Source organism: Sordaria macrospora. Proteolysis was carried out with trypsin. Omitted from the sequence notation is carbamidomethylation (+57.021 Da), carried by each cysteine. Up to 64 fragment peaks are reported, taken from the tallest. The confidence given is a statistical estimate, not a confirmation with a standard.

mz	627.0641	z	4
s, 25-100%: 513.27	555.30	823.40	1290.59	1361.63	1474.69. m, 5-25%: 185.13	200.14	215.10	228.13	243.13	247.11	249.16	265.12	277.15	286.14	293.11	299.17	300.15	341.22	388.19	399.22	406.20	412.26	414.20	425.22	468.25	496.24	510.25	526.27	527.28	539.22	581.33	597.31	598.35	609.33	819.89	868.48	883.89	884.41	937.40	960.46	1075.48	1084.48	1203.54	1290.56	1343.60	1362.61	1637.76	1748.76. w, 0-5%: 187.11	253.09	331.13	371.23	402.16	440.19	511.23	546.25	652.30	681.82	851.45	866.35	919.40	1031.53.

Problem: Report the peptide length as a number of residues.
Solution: Residues: 22.

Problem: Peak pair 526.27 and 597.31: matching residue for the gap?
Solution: The spacing of 71.04 matches alanine (A), whose residue mass is 71.04.

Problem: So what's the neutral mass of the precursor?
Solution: 2504.227 Da = 4 × (m/z − 1.00728).

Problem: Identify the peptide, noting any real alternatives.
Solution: VDALNIIEYLASQDHPEATFMK (near certain, 99%)

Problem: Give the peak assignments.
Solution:
y7 823.40
y12 1361.63
y11 1290.59
y13 1474.69
b5 513.27
y14 1637.76
y9 1075.48
internal DALN 414.20
internal LN 228.13
y8 960.46
b8 868.48
b3 286.14
internal EY-CO 265.12
b6-NH3 609.33
internal YL-CO 249.16
b5-NH3 496.24
b2 215.10
internal EY 293.11
internal ALN 299.17
internal ALNI 412.26
internal YL 277.15
y5 597.31
internal IEY-H2O 388.19
internal IEY 406.20
internal IE 243.13
y12-H2O 1343.60
internal LN-CO 200.14
y4 526.27
y3 425.22
internal DAL 300.15
internal LNI 341.22
b4 399.22
internal AL 185.13
y15(2+) 883.89
y10 1203.54
a2 187.11
b9 1031.53
b8-NH3 851.45
internal DH 253.09
a4 371.23
internal PEATF 546.25
internal ASQD 402.16
internal SQD 331.13

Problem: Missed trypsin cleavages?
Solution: No, none.

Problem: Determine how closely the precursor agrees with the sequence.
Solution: The calculated value is m/z 627.0637, and the resulting error is +0.6 ppm.

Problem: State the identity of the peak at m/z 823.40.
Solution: mz=823.40; ion=y7; description=the last 7 residues (PEATFMK), charge 1+

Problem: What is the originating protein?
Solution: SKT5 protein (SMACR_03533, A0A8S9A2K7), residues 175 to 196.